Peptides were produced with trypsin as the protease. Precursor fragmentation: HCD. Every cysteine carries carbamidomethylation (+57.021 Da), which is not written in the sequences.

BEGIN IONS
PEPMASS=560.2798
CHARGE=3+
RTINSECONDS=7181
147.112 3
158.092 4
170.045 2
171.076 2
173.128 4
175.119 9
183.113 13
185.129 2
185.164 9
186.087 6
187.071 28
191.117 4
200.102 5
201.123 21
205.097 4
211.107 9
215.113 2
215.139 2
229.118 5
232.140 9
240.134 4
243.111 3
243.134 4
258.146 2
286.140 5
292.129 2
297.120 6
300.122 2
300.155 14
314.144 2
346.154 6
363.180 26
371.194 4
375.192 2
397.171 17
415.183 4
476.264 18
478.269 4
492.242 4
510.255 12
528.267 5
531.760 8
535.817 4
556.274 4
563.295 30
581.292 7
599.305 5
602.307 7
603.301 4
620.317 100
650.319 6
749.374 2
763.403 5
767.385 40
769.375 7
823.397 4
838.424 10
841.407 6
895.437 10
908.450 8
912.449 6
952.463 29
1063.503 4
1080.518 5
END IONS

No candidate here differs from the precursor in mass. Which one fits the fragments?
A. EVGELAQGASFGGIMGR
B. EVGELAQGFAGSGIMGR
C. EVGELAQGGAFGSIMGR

The answer is C.

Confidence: 0.99
Explained peaks: y6+ (620.317), y7+ (767.385), y5+ (563.295), y10+ (952.463), internal GE (187.071), y3+ (363.180), a2+ (201.123), y4+ (476.264), b4-H2O+ (397.171), internal GEL (300.155), b5-H2O+ (510.255), y9+ (895.437), y8+ (838.424), y1+ (175.119), y2+ (232.140), b2-H2O+ (211.107), y11-H2O++ (531.760), y6-H2O+ (602.307), b6-H2O+ (581.292), internal QG (186.087), y3-NH3+ (346.154), b10+ (912.449), b9+ (841.407), b2+ (229.118), b3+ (286.140), b6+ (599.305), b5+ (528.267), internal AQ (200.102), y11+ (1080.518), internal FG (205.097), y1-NH3+ (158.092), b9-H2O+ (823.397), internal EL (243.134), internal GELA (371.194), b4+ (415.183), y11-NH3+ (1063.503), internal QGG (243.111), internal AQGG (314.144), y7-H2O++ (375.192), y2-NH3+ (215.113), internal FGS (292.129), y7-H2O+ (749.374), a3+ (258.146), internal LA (185.129), internal EL-CO (215.139)